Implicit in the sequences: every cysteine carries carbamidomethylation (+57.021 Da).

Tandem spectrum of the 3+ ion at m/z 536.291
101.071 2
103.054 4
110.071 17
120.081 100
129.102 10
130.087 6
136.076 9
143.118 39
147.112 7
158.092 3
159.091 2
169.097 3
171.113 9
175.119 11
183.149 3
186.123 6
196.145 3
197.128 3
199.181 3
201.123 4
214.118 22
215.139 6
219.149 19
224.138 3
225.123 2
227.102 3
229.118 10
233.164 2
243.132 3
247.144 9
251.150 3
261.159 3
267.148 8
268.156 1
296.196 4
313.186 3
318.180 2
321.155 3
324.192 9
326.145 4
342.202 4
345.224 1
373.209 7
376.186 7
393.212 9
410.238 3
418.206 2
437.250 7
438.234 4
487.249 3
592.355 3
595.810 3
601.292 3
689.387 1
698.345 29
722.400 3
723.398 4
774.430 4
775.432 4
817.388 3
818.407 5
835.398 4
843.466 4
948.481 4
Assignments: y1 +K 147.112, y3 +PE 373.209, y4 +N 487.249, y5 +N 601.292, y6 +P 698.345, y7 +H 835.398, y7 2+ 418.206, y8 +L 948.481, y10 2+ +EI 595.810, b2 +GL 171.113, b3 +F 318.180, y1-H2O 129.102, y1-NH3 130.087, y7-H2O 817.388, a2 143.118, int(VE-CO) 201.123, int(EI-CO) 215.139, int(FV-CO) 219.149, int(EI-H2O) 225.123, int(PE) 227.102, int(VE) 229.118, int(LF-CO) 233.164, int(EI) 243.132, int(FV) 247.144, int(LH) 251.150, int(LF) 261.159, int(VEI-H2O) 324.192, int(PNN) 326.145, int(VEI) 342.202, int(FVE) 376.186, imm. H 110.071, imm. F 120.081
Top candidate: GLFVEILHPNNPEK (near certain, 99%)
Mods: none
Formula: C74H115N19O21
Bonds covered: 10 of 13
Source protein: Fatty acid synthase subunit beta (cel-2, V5IMJ4)
Order not shown by the fragments: G1-L2, E5-I6, P12-E13

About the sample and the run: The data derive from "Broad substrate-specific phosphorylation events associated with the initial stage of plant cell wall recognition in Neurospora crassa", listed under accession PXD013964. Species of origin: Neurospora crassa. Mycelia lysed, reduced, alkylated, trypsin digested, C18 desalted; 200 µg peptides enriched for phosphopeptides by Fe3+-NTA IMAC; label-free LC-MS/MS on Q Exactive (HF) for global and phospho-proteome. Recorded for this sample: strain: FGSC 2489; genotype: wild type; medium: Vogel's salts, pre-grown on 2% sucrose; treatment: glucomannodextrins; dose: 2 mM; time: 2 minute. Proteins were digested with trypsin.